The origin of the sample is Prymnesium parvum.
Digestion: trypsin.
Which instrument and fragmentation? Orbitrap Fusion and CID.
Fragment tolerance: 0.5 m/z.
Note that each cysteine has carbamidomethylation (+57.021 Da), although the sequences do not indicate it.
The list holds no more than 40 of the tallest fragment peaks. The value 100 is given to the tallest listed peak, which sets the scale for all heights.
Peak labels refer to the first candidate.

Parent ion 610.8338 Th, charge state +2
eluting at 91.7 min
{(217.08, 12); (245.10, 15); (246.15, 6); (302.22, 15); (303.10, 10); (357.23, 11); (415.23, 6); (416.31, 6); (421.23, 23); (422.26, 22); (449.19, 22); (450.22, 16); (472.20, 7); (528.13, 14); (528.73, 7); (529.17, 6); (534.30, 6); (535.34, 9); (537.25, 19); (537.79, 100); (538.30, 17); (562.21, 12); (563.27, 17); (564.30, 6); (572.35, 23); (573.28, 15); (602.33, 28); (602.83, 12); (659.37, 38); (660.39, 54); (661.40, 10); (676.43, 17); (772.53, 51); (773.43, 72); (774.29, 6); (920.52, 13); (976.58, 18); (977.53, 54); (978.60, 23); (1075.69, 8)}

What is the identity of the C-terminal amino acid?
K = lysine.

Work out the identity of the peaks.
572.35 is y6+ | 659.37 is y7+ | 772.53 is y8+ | 976.58 is y10+ | 537.79 is y11++ | 245.10 is b2+ | 302.22 is b3+ | 449.19 is b4+ | 562.21 is b5+ | 217.08 is a2+ | 421.23 is a4+ | 534.30 is a5+

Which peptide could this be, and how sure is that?
FPGFLSPSAGLK
How sure: secure

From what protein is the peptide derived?
Uncharacterized protein (AB1Y20_015154, A0AB34JZX1), residues 88 to 99.

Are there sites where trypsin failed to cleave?
Zero.